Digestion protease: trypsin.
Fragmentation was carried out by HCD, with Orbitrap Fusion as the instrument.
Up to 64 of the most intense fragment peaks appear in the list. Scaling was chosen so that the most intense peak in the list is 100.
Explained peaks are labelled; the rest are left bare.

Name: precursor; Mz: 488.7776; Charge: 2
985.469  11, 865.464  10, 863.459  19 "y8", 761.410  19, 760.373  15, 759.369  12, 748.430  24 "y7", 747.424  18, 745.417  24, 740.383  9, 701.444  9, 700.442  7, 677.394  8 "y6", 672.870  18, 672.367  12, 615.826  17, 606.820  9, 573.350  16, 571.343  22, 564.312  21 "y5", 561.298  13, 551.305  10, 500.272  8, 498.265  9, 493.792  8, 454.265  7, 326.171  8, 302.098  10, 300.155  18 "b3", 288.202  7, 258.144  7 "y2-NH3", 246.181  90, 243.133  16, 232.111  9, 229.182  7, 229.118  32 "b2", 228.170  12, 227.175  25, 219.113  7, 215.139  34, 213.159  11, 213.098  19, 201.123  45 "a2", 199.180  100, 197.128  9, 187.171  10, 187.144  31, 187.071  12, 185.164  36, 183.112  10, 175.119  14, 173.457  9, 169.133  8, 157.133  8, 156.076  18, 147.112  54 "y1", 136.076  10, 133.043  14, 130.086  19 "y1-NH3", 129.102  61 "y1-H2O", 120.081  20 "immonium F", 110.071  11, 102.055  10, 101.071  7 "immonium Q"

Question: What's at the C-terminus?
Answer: K, lysine.

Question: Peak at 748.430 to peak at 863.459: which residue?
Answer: The separation is 115.029, consistent with aspartate (D) at residue mass 115.027.

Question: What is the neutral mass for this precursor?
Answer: A neutral mass of 975.541 Da follows from (m/z − 1.00728) × 2.

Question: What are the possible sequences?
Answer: LDALFAAQK (confidence 99%)

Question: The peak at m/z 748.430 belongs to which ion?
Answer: At m/z 748.430 the ion is y7, which denotes the last 7 residues (ALFAAQK), charge 1+.

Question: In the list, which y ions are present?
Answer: y1, y5, y6, y7 and y8.